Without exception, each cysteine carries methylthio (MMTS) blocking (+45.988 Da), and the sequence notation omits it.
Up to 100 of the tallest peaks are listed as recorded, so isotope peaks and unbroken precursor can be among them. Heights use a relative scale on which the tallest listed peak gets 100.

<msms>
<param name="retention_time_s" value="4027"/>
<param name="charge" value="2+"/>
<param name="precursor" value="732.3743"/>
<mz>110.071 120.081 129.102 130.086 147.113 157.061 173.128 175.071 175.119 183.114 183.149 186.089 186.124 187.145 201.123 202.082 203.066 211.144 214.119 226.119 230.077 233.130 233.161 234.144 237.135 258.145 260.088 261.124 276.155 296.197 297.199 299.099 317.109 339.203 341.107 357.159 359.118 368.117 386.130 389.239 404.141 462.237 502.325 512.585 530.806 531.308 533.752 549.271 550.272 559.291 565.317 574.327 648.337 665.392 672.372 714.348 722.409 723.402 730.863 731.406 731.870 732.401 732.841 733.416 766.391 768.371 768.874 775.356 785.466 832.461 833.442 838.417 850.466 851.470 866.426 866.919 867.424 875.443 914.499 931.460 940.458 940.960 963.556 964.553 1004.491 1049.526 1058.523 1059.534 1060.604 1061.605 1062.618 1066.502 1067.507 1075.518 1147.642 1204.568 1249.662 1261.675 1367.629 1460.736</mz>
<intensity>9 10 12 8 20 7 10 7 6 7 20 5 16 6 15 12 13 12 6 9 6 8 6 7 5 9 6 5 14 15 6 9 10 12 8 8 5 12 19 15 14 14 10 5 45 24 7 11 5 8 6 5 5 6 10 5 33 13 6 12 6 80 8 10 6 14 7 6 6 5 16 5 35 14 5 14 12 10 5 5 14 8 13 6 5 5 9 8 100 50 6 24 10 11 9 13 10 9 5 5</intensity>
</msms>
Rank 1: SDGGSPIQGYIIEK (99%)
Formula: C64H102N16O23 | Monoisotopic mass: 1462.7304 Da | Mass error: +2.5 ppm | Matched intensity: 53% | Order taken from the database: S1-D2
Labelled peaks: 129.102 (y1-H2O), 130.086 (y1-NH3), 147.113 (y1), 175.071 (a2), 183.149 (internal-PI-CO), 186.089 (internal-QG), 202.082 (internal-GGS), 203.066 (b2), 211.144 (internal-PI), 230.077 (internal-DGG), 258.145 (y2-H2O), 260.088 (b3), 276.155 (y2), 299.099 (b4-H2O), 317.109 (b4), 339.203 (internal-PIQ), 386.130 (b5-H2O), 389.239 (y3), 404.141 (b5), 462.237 (internal-IQGY), 502.325 (y4), 530.806 (y9 2+), 531.308 (y9 2+ 13C), 559.291 (internal-PIQGY), 565.317 (y10-H2O 2+), 574.327 (y10 2+), 665.392 (y5), 672.372 (internal-PIQGYI), 722.409 (y6), 832.461 (y7-H2O), 833.442 (y7-NH3), 850.466 (y7), 851.470 (y7 13C), 963.556 (y8), 964.553 (y8 13C), 1060.604 (y9), 1061.605 (y9 13C), 1062.618 (y9 13C2), 1147.642 (y10), 1261.675 (y12)

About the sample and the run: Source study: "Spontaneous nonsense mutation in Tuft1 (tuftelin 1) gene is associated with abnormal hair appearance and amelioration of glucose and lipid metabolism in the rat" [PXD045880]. This sample is of Rattus norvegicus origin. Recorded for this sample: strain: BXH6 recombinant inbred; material: liver; genotype: Tuft1 nonsense mutant. Peptides were generated by digestion with trypsin. Run on Orbitrap Exploris 480, fragmented with HCD.